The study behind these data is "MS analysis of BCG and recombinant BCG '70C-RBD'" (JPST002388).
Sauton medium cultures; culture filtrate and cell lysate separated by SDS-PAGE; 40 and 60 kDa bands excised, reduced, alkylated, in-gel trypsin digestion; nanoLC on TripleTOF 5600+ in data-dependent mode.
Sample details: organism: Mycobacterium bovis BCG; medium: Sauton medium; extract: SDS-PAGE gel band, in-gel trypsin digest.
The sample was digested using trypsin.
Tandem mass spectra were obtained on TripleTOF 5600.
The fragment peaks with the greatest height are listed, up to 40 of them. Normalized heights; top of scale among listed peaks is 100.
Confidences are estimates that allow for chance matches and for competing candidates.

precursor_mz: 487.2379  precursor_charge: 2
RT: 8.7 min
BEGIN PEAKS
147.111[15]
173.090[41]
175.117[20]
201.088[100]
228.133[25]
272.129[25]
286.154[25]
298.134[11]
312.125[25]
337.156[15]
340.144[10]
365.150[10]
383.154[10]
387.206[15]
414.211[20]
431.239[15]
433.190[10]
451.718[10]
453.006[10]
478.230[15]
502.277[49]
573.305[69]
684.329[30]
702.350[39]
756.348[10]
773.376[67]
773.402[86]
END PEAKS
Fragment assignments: 175.12 (y1); 431.24 (y3); 502.28 (y4); 573.31 (y5); 702.35 (y6); 773.40 (y7); 387.21 (y7²⁺); 451.72 (y8²⁺); 201.09 (b2); 272.13 (b3); 286.15 (y2-NH3); 414.21 (y3-NH3); 684.33 (y6-H2O); 383.15 (b4-H2O); 173.09 (a2); 478.23 (precursor-H2O²⁺)
Suggested sequence: AEAEAAQQR
P(correct): 99%
Alternative assignments: none found
Modified residues: none
Calculated monoisotopic mass: 972.4625 Da
Matched intensity: 73%
Bond coverage: 7 of 8
Order not shown by the fragments: none